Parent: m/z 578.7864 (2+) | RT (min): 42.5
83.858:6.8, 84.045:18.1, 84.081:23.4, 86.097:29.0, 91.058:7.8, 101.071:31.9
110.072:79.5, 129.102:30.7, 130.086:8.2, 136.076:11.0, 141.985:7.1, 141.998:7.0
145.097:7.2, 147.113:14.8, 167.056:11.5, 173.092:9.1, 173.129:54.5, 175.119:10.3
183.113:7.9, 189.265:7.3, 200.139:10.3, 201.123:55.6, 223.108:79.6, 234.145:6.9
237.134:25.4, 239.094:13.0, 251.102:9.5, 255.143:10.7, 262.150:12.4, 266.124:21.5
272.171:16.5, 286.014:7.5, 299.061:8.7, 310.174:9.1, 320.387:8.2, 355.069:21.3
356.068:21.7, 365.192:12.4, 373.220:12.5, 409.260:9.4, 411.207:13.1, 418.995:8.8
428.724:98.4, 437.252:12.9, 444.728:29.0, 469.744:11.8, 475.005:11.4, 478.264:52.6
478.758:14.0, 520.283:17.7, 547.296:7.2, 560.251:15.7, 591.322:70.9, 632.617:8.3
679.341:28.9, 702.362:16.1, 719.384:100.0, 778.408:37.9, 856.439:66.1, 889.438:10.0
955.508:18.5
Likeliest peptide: SYQVSNPAYK (0.99)
PTMs: none | Molecular formula: C52H77N13O17 | Precursor mass error: +1.9 ppm | Intensity explained: 28% | Bonds covered: 6 of 9 | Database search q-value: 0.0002 | Protein match: YerI (BATR1942_00855, A0ABN3ZAE1) | Protein's organism: Bacillus atrophaeus | Stretches of unproven order: S1-Y2, S5-N6, P7-A8
Ion assignments:
223.108: a2
478.264: y4
778.408: y7
101.071: Imm-Q
129.102: y1-H2O
444.728: y8-H2O²⁺
679.341: y6
84.081: Imm-K-NH3
84.045: Imm-Q-NH3
147.113: y1
136.076: Imm-Y
889.438: y8-NH3
251.102: b2
310.174: y2
130.086: y1-NH3
Likely co-fragmented peptide: SLVHQAFTPR, charge 2, m/z 578.32; its peaks: y1 175.119, b2 201.123, y2 272.171, y3 373.220, b4 437.252, y4 520.283, y5 591.322, y6 719.384, y7 856.439, y8 955.508

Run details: The biological source of the sample is Bacillus atrophaeus ATCC 9372. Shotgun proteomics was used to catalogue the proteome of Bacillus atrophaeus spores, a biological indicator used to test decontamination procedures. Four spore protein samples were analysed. The sample: strain: ATCC 9372; material: spores; extract: SDS-PAGE single band, trypsin digest. The digesting enzyme was trypsin. The measurements were made on Q Exactive HF.